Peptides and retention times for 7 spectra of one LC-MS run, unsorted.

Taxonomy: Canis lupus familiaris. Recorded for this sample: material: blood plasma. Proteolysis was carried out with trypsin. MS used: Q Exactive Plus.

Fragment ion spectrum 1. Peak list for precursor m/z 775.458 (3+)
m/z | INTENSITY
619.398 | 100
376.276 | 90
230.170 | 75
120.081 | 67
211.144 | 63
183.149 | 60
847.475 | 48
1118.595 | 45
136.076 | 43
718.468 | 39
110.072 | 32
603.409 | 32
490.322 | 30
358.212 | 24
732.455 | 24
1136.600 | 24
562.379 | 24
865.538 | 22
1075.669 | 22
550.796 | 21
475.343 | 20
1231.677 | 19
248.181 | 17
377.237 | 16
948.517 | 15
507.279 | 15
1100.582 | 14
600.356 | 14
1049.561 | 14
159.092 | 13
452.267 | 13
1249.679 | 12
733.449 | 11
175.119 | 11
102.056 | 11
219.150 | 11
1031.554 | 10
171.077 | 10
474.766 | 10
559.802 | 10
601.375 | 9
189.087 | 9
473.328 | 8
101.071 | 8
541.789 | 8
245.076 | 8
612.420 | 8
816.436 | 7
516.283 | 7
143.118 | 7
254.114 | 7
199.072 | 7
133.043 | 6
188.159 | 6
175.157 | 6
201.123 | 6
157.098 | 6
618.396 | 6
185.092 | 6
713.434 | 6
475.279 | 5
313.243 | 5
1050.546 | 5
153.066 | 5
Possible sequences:
  (+229.16)-FILEDTTSLPLFVGSVK(+229.16) | 99%
Matched peaks: 376.276 is y1 | 475.343 is y2 | 562.379 is y3 | 619.398 is y4 | 718.468 is y5 | 865.538 is y6 | 1075.669 is y8 | 377.237 is b1 | 490.322 is b2 | 603.409 is b3 | 732.455 is b4 | 847.475 is b5 | 948.517 is b6 | 1049.561 is b7 | 1136.600 is b8 | 1249.679 is b9 | 1031.554 is b7-18 | 1118.595 is b8-18 | 1231.677 is b9-18 | 157.098 is internal VG | 171.077 is internal TS-18 | 183.149 is internal LP-28 | 189.087 is internal TS | 201.123 is internal SL | 211.144 is internal LP | 245.076 is internal ED | 358.212 is internal PLF | 102.056 is imm E | 120.081 is imm F | 230.170 is whole tag
Eluted at 122.7 min

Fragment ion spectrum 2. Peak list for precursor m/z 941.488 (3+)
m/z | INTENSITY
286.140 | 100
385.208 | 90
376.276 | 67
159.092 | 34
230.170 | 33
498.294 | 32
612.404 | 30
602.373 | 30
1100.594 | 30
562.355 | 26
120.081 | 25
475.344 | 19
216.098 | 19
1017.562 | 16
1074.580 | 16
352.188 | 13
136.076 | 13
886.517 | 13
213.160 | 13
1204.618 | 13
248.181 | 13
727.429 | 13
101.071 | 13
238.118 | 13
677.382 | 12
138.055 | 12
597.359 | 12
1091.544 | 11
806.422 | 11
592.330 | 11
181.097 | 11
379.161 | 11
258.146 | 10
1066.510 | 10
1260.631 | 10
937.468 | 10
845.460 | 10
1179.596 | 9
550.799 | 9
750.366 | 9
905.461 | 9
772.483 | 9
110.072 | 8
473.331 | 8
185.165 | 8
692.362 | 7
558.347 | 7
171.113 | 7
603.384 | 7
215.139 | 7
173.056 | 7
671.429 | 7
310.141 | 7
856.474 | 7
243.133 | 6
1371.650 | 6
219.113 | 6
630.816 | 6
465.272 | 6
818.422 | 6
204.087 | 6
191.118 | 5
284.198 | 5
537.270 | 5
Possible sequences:
  (+229.16)-ISQLTNMGP(+15.99)TELLIEMEDWK(+229.16) | 90%
Matched peaks: 376.276 is y1 | 562.355 is y2 | 677.382 is y3 | 806.422 is y4 | 937.468 is y5 | 1066.510 is y6 | 1179.596 is y7 | 818.422 is y11^2 | 558.347 is b3 | 671.429 is b4 | 772.483 is b5 | 886.517 is b6 | 1017.562 is b7 | 1074.580 is b8 | 101.071 is imm Q | 159.092 is imm W | 230.170 is whole tag
Eluted at 130.6 min

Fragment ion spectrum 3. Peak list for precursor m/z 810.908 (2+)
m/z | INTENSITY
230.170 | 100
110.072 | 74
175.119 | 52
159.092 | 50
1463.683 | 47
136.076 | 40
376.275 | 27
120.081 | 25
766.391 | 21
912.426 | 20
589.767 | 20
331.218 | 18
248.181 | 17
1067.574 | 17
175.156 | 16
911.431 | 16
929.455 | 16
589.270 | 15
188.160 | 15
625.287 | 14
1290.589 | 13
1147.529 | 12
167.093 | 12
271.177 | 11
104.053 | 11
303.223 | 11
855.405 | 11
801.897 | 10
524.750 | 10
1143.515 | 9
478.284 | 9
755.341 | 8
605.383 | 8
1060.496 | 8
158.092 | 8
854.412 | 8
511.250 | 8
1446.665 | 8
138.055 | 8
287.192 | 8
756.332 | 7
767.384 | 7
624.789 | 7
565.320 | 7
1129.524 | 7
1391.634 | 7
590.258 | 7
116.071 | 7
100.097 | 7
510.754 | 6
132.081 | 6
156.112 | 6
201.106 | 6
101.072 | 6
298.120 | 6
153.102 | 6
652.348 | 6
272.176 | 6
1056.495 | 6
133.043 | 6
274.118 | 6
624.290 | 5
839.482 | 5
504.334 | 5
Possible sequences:
  (+229.16)-TFSSNYMSWIR | 99%
Matched peaks: 175.119 is y1 | 855.405 is y6 | 1056.495 is y8 | 1143.515 is y9 | 1290.589 is y10 | 331.218 is b1 | 478.284 is b2 | 565.320 is b3 | 652.348 is b4 | 766.391 is b5 | 929.455 is b6 | 1060.496 is b7 | 1147.529 is b8 | 158.092 is y1-17 | 271.177 is y2-17 | 912.426 is b6-17 | 1129.524 is b8-18 | 303.223 is a1 | 801.897 is p-18^2 | 274.118 is internal SW | 104.053 is imm M | 120.081 is imm F | 136.076 is imm Y | 159.092 is imm W | 230.170 is whole tag
Eluted at 99.4 min

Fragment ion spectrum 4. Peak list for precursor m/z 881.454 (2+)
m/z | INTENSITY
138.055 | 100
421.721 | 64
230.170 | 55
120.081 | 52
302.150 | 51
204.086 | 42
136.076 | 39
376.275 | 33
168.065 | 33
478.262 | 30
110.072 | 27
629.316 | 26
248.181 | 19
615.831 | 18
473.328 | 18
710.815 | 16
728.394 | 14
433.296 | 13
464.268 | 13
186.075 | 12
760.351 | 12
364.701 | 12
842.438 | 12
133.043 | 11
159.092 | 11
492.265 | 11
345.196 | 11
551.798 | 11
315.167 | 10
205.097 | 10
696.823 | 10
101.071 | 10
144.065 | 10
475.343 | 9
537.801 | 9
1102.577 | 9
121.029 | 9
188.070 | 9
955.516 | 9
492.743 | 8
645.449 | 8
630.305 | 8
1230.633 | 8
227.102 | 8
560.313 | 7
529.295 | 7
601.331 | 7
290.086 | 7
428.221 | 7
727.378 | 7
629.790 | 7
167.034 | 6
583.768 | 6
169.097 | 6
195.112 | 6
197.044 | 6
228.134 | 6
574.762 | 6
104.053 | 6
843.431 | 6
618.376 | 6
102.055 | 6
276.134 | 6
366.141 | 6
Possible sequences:
  (+229.16)-DFHVNLFQVMPW | 99%
Matched peaks: 205.097 is y1 | 302.150 is y2 | 345.196 is b1 | 492.265 is b2 | 629.316 is b3 | 728.394 is b4 | 842.438 is b5 | 955.516 is b6 | 478.262 is b6^2 | 1102.577 is b7 | 551.798 is b7^2 | 1230.633 is b8 | 615.831 is b8^2 | 464.268 is a2 | 601.331 is a3 | 101.071 is imm Q | 104.053 is imm M | 110.072 is imm H | 120.081 is imm F | 159.092 is imm W | 230.170 is whole tag
Eluted at 124.0 min

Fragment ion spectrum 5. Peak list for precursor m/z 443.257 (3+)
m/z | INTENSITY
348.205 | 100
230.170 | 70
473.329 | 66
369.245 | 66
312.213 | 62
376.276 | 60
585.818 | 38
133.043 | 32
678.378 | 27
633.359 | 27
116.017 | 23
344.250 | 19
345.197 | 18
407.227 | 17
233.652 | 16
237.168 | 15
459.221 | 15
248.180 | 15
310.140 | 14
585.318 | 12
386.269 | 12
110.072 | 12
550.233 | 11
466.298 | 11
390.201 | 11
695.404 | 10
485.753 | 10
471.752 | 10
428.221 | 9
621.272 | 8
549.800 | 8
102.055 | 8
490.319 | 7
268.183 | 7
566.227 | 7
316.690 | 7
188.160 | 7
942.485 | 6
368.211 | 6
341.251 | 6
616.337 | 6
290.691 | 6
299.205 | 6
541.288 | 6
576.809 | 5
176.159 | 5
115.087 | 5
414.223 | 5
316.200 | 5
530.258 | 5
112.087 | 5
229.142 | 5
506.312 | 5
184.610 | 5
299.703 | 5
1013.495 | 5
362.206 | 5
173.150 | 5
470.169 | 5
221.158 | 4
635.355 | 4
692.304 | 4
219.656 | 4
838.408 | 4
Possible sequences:
  (+229.16)-RPPDC(+57.02)PK(+229.16) | 95%
Matched peaks: 376.276 is y1 | 473.329 is y2 | 237.168 is y2^2 | 633.359 is y3 | 942.485 is y6 | 471.752 is y6^2 | 386.269 is b1 | 290.691 is b3^2 | 695.404 is b4 | 348.205 is b4^2 | 428.221 is b5^2 | 616.337 is y3-17 | 466.298 is b2-17 | 233.652 is b2-17^2 | 678.378 is b4-17 | 838.408 is b5-17 | 310.140 is internal PPD | 470.169 is internal PPDC(+57.02) | 112.087 is imm R-17 | 133.043 is imm C(cam) | 230.170 is whole tag
Eluted at 48.3 min

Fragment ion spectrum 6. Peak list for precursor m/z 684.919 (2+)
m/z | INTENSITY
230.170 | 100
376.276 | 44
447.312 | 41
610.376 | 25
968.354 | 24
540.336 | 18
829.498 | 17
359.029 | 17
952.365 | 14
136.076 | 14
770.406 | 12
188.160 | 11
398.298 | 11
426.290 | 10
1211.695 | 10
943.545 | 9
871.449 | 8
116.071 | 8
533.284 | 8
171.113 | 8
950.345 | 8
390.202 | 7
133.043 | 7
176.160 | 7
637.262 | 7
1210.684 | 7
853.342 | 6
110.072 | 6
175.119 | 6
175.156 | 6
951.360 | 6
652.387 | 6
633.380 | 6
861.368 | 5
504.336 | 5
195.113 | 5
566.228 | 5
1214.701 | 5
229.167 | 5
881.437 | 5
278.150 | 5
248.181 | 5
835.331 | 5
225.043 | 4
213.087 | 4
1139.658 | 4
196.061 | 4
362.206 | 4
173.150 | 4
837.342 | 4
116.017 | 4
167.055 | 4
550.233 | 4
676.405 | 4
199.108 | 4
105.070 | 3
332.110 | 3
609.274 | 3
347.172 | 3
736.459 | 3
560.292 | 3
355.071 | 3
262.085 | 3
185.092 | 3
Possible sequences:
  (+229.16)-PVNPVEQK(+229.16) | 98%
Matched peaks: 376.276 is y1 | 504.336 is y2 | 633.380 is y3 | 829.498 is y5 | 943.545 is y6 | 426.290 is b2 | 540.336 is b3 | 736.459 is b5 | 398.298 is a2 | 676.405 is p-17^2 | 230.170 is whole tag
Eluted at 66.6 min

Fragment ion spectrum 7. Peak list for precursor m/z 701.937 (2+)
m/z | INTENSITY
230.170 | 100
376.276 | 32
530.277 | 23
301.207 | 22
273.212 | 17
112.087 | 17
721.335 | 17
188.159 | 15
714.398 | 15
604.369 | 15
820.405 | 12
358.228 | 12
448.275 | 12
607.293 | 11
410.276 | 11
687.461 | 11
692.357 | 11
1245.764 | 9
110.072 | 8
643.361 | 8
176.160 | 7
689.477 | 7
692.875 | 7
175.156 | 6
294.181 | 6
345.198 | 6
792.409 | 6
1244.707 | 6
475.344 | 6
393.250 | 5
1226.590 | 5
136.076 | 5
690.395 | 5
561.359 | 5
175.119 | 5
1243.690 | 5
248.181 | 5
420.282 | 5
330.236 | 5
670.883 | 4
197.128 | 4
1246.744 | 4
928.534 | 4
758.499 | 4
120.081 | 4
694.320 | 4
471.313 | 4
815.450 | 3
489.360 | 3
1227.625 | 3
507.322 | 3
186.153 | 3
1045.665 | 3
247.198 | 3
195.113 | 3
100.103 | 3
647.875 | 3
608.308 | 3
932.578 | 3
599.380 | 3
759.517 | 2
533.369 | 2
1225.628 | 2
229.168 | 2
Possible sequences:
  (+229.16)-QLQDTLVK(+229.16) | 99%
Matched peaks: 376.276 is y1 | 475.344 is y2 | 689.477 is y4 | 358.228 is b1 | 471.313 is b2 | 599.380 is b3 | 714.398 is b4 | 815.450 is b5 | 928.534 is b6 | 330.236 is a1 | 230.170 is whole tag
Eluted at 77.0 min